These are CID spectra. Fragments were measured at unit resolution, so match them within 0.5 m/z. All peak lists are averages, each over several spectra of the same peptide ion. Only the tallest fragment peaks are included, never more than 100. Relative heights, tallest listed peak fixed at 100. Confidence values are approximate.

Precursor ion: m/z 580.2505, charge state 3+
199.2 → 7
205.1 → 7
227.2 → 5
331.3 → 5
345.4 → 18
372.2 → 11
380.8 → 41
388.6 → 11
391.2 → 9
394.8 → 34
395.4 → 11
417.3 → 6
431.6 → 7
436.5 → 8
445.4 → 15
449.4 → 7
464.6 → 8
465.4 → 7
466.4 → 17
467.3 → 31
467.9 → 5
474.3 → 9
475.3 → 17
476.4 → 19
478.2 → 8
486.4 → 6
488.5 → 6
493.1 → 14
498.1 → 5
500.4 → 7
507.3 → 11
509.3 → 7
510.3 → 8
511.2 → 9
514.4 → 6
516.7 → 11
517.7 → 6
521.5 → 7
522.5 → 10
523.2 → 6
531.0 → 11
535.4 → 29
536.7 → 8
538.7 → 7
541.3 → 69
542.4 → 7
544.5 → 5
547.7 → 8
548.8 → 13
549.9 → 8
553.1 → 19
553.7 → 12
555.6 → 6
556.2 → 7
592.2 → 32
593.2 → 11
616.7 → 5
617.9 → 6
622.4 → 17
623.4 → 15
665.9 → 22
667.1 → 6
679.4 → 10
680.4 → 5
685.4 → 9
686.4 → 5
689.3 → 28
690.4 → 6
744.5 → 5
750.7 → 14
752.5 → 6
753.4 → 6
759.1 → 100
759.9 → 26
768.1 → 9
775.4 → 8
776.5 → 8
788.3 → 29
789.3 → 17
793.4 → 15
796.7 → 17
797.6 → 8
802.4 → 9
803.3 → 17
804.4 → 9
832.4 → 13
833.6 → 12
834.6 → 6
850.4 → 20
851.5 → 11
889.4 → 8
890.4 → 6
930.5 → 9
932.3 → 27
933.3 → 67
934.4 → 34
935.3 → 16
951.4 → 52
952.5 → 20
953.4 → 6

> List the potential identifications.
- GM[Oxidation]GESNPVTGNTCDNVK (prob. 0.99)

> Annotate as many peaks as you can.
  205.1 b2
  391.2 b4
  394.8 b8++
  445.4 b9++
  467.3 y9-H2O++
  475.3 y4
  476.4 y9++
  478.2 b5
  531.0 b11++
  592.2 b6
  593.2 b6 iso1
  679.4 y6
  680.4 y6 iso1
  689.3 b7
  768.1 y15++
  775.4 y7-H2O
  788.3 b8
  789.3 b8 iso1
  793.4 y7
  832.4 y8-H2O or y16-H2O++
  850.4 y8
  851.5 y8 iso1
  889.4 b9
  951.4 y9
  952.5 y9 iso1

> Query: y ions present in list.
y4, y6, y7, y8, y9 and y15.